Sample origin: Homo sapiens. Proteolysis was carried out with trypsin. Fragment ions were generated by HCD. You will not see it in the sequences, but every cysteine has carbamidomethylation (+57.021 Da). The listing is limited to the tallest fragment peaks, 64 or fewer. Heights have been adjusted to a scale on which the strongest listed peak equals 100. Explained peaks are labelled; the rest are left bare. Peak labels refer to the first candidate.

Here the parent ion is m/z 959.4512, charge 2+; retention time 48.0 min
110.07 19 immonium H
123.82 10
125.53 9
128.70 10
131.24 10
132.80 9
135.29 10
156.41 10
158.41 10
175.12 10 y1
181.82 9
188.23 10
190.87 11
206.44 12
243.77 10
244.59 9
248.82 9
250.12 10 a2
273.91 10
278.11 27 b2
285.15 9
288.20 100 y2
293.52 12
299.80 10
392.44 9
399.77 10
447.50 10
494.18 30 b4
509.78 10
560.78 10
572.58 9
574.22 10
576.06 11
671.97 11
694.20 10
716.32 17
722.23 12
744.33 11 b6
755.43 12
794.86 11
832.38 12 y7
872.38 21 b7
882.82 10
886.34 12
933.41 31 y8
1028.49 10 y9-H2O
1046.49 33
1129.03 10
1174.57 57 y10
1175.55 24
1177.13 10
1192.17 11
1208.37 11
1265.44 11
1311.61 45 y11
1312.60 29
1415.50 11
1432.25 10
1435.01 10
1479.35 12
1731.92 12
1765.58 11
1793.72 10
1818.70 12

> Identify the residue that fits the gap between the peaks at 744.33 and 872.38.
Observed 128.05, residue mass 128.06, matched to glutamine (Q).

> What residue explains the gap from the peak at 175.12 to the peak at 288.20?
Delta = 113.08; match: leucine or isoleucine (L/I) (residue mass 113.08).

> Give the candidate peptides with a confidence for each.
1. YNTDIHQITENEGDLR (99%)

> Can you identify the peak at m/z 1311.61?
mz=1311.61; ion=y11; description=the last 11 residues (HQITENEGDLR), charge 1+

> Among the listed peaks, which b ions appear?
b2, b4, b6 and b7.

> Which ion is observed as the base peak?
The ion y2 gives the peak at m/z 288.20; it corresponds to the last 2 residues (LR), charge 1+.